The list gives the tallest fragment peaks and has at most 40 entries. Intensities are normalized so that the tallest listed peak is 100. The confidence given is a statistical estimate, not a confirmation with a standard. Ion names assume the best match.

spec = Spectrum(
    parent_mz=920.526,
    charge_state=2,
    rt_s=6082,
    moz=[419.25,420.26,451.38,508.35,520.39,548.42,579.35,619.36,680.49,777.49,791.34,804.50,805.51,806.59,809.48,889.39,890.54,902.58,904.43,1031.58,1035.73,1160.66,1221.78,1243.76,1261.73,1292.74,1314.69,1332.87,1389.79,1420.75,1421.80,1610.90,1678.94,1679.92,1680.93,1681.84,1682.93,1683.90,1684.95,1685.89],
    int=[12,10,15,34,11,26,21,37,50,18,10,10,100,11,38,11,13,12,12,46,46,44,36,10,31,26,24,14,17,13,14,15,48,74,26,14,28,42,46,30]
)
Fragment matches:
ion	m/z
b1+	419.25
y1+	451.38
y2+	508.35
a2+	520.39
b2+	548.42
y3+	579.35
b3+	619.36
y4+	680.49
a4+	777.49
b4+	805.51
b4+ iso1	806.59
y5+	809.48
a5+	890.54
b6+	1031.58
y7+	1035.73
b7+	1160.66
y8+	1221.78
b8-H2O+	1243.76
b8+	1261.73
y9+	1292.74
b9-H2O+	1314.69
b9+	1332.87
b10+	1389.79
y10+	1421.80
Best match: [TMTpro]-NEAWILETAGK[TMTpro] (almost certain)
Molecular formula: C71[13C]14H136N16[15N]4O24
Cleavages seen: 9 of 10
Neutral mass: 1839.037 Da
Residues whose order the peaks leave open: none

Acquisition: The specimen is from Homo sapiens. Conditions of this sample: strain: HEK293T; material: cell lysate, soluble fraction after heating; treatment: thermal gradient 42-62 °C (PISA); fraction: 3. The peptides come from proteins digested with trypsin. The measurements used Orbitrap Eclipse as the mass spectrometer and CID for fragmentation. Fragments were measured at unit resolution, so match them within 0.5 m/z.